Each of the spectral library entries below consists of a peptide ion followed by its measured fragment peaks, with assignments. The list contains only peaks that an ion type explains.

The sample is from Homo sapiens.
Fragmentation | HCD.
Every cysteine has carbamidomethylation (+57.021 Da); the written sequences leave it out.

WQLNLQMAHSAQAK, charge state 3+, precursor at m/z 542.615
(159.09,100) Imm-W
(712.37,78) y7
(711.87,68) y13-NH3++
(656.35,44) y12++
(843.42,43) y8
(641.34,41) y6
(298.12,34) b2-NH3
(504.28,30) y5
(315.15,23) b2
(129.10,21) y1-H2O
(599.81,21) y11++
(147.11,18) y1
(971.48,17) y9
(218.15,15) y2
(647.34,13) y12-H2O++
(711.37,12) y13-H2O++
(110.07,12) Imm-H
(477.73,12) y9-NH3++
(954.45,11) y9-NH3
(417.25,10) y4
(200.14,10) y2-H2O
(130.09,9) y1-NH3
ID confidence: very strong, 99%

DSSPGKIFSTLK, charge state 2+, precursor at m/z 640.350
(129.10,100) y1-H2O
(120.08,92) Imm-F
(495.81,75) y9++
(708.43,71) y6
(990.61,66) y9
(130.09,53) y1-NH3
(147.11,53) y1
(595.35,53) y5
(283.18,49) internal-PGK
(272.09,43) b3-H2O
(893.55,39) y8
(185.06,37) b2-H2O
(448.28,22) y4
(260.20,18) y2
(396.26,16) internal-PGKI
(836.53,15) y7
(175.07,15) a2
(361.25,14) y3
(186.12,14) internal-GK
(187.14,14) internal-TL-CO
(539.32,8) y10++
(215.14,7) internal-TL
(630.36,7) internal-PGKIFS
(197.13,7) internal-TL-H2O
(203.07,6) b2
(242.19,6) y2-H2O
(155.08,5) internal-PG
ID confidence: very strong, 99%

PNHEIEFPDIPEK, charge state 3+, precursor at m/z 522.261
(373.21,100) y3
(120.08,66) Imm-F
(698.37,55) y6
(349.69,39) y6++
(720.33,38) b6
(478.21,33) b4
(486.29,27) y4
(213.09,21) internal-PD
(601.32,17) y5
(591.29,17) b5
(360.67,16) b6++
(227.10,16) internal-PE
(147.11,12) y1
(349.16,11) b3
(129.10,10) y1-H2O
(110.07,8) Imm-H
(326.17,8) internal-PDI
(355.20,8) y3-H2O
(130.09,5) y1-NH3
(867.39,5) b7
(199.11,5) internal-PE-CO
(845.44,5) y7
(509.23,5) internal-HEIE
(267.11,4) internal-HE
(702.32,4) b6-H2O
(258.15,4) y2-H2O
(276.16,4) y2
(434.21,4) b7++
(461.18,3) b4-NH3
(563.30,3) a5
(296.15,3) b5++
(423.23,3) y7++
ID confidence: very strong, 99%

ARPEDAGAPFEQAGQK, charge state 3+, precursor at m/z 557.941
(768.36,100) b8
(904.45,48) y8
(697.33,46) b7
(452.73,31) y8++
(807.40,26) y7
(660.33,25) y6
(740.37,20) a8
(217.13,18) internal-PF-CO
(245.13,10) internal-PF
(531.29,9) y5
(569.27,8) b5
(403.23,8) y4
(374.17,7) internal-PFE
(147.11,7) y1
(332.19,7) y3
(384.69,5) b8++
(642.32,5) y6-H2O
(129.10,5) y1-H2O
(640.31,4) b6
(1015.49,4) y10-NH3
(1014.49,4) y10-H2O
(275.17,4) y2
(258.14,4) y2-NH3
(502.23,3) internal-PFEQ
(342.13,2) internal-PED
(130.09,2) y1-NH3
(211.12,2) b2-NH3
(228.15,2) b2
(227.10,2) internal-PE
(444.22,2) y8-NH3++
ID confidence: very strong, 99%

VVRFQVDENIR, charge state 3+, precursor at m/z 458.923
(646.32,100) y5
(638.35,79) y10++
(531.29,62) y4
(588.81,59) y9++
(630.38,53) b5
(745.39,32) y6
(187.11,31) internal-VD-CO
(171.15,30) a2
(402.25,26) y3
(175.12,18) y1
(629.84,17) y10-NH3++
(580.30,14) y9-NH3++
(602.38,13) a5
(120.08,12) Imm-F
(513.28,10) y4-H2O
(315.69,9) b5++
(355.25,8) b3
(502.32,8) b4
(199.15,8) b2
(288.20,8) y2
(701.45,7) a6
(215.10,7) internal-VD
(844.47,5) b7
(1020.52,5) y8
(245.08,5) internal-DE
(628.31,5) y5-H2O
(307.18,4) b5-NH3++
(729.44,4) b6
(276.14,4) internal-FQ
(385.22,4) y3-NH3
(359.12,4) internal-DEN
(271.18,3) y2-NH3
ID confidence: very strong, 99%